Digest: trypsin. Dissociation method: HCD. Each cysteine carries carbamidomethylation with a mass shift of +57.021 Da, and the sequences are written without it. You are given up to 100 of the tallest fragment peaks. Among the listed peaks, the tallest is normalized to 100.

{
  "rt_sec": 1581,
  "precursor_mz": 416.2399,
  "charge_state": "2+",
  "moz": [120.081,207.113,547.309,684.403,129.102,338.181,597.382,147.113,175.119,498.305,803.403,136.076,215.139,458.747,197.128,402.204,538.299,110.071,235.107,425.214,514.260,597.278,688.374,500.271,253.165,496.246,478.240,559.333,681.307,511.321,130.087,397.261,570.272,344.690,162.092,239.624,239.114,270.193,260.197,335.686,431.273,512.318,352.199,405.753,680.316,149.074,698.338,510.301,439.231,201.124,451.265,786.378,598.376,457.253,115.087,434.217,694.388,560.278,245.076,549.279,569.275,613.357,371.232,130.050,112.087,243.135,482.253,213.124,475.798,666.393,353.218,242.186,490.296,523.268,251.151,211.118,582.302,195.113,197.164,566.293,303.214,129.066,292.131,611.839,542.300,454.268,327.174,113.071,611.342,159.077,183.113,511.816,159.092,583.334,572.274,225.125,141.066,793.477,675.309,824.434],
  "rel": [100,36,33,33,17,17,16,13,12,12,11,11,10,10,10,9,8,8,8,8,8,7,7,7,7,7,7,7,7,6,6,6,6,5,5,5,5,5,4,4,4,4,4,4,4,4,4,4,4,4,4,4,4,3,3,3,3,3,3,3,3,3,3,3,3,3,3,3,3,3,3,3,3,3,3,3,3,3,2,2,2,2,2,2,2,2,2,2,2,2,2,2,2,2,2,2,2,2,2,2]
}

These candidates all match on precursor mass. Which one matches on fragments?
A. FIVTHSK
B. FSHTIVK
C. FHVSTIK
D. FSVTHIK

It is D, FSVTHIK.

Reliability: 0.99
Peak assignments: 120.081 imm(F); 207.113 a2; 684.403 y6; 129.102 y1-H2O; 338.181 int(VTH); 147.113 y1; 498.305 y4; 110.071 imm(H); 235.107 b2; 425.214 int(SVTH); 130.087 y1-NH3; 397.261 y3; 260.197 y2; 352.199 int(THI); 451.265 int(VTHI); 666.393 y6-H2O; 242.186 y2-H2O; 572.274 b5